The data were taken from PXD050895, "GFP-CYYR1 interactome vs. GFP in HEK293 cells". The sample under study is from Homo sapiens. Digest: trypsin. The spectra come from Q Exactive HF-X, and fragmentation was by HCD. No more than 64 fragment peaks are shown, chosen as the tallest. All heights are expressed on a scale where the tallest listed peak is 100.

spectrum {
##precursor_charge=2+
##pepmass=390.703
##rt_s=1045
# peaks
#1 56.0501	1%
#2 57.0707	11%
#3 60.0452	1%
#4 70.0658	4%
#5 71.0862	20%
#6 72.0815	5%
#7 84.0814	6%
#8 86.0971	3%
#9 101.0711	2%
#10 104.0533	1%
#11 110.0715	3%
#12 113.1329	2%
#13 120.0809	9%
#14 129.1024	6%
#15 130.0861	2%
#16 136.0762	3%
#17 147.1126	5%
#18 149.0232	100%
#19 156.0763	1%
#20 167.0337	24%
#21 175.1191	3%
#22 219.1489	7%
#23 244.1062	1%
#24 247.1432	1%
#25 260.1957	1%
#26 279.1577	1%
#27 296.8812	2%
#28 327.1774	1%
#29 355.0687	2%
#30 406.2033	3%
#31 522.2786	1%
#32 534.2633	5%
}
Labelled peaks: y1+ +R (175.1191), y4+ +SSG (406.2033), y5+ +Q (534.2633), b2+ +FV (247.1432), a2+ (219.1489), S immonium (60.0452), V immonium (72.0815), Q immonium (101.0711), F immonium (120.0809)
Best hit: FVQSSGR
Confidence: 60%